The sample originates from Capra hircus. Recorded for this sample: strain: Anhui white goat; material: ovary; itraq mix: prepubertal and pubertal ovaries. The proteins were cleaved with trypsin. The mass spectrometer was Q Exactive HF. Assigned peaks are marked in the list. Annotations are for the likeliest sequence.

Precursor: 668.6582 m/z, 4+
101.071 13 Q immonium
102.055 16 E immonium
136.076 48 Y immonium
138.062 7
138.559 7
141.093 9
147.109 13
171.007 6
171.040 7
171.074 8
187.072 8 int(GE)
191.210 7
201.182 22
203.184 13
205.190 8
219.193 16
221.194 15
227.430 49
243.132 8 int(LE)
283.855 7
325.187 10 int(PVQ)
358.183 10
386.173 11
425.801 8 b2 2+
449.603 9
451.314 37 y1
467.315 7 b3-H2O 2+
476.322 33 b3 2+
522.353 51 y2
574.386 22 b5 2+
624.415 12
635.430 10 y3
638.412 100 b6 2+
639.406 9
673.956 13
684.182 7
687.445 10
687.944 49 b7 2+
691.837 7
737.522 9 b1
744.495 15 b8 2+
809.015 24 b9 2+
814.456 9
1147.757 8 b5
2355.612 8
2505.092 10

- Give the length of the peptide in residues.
  It contains 16 residues.

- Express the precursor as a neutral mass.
  First m/z − 1.00728, then × 4: 2670.604 Da.

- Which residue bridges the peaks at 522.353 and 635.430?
  Measured gap 113.077 versus residue mass 113.084: a match to leucine or isoleucine (L/I).

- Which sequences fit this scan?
  * [iTRAQ8plex]-K[iTRAQ8plex]LTPVQVLEYGEAIAK[iTRAQ8plex] | secure

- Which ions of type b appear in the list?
  b1, b2, b3, b5, b6, b7, b8 and b9.